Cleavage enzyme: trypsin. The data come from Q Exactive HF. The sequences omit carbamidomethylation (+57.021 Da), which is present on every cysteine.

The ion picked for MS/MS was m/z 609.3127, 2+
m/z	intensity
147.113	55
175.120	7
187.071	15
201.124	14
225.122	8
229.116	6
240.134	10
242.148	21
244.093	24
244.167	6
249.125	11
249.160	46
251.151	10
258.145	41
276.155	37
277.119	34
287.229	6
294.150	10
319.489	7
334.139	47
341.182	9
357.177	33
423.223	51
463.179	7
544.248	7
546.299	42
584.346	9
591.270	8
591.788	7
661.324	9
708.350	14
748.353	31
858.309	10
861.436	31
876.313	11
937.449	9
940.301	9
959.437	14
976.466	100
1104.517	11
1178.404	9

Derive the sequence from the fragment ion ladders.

The precursor appears at m/z 609.3127 with charge 2+; its neutral mass is 1216.611 Da.

y ladder (C-terminus first), start = water + proton (19.018):
y1 147.113: +128.095 = K
y2 276.155: +129.042 = E
y4 546.299: +270.144 = tentatively N + R, order unknown
y5 661.324: +115.025 = D
y6 748.353: +87.029 = S
y7 861.436: +113.083 = L/I
y8 976.466: +115.030 = D
y9 1104.517: +128.051 = Q
From the final y ion to the whole peptide (MH+): 113.10 = L/I

From the N-terminus, the b series, with one proton (1.007) as its origin:
b2 242.148: +241.141 = tentatively L/I + Q, order unknown
b3 357.177: +115.029 = D

Reading, N- to C-terminus: LQDLSD[270.144]EK (unresolved stretches are given as masses). Any L could be I.

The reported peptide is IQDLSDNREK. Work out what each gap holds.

NR weighs 270.144, for the gap of 270.144.
Its calculated mass is 1216.605 Da, and the precursor gives 1216.611.

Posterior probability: 0.99
Fragment assignments: 976.466 y8+, 147.113 y1+, 546.299 y4+, 258.145 y2-H2O+, 276.155 y2+, 357.177 b3+, 861.436 y7+, 748.353 y6+, 244.093 int QD, 242.148 b2+, 201.124 int LS, 959.437 y8-NH3+, 1104.517 y9+, 661.324 y5+, 225.122 b2-NH3+, 544.248 y9-NH3++, 229.116 int DL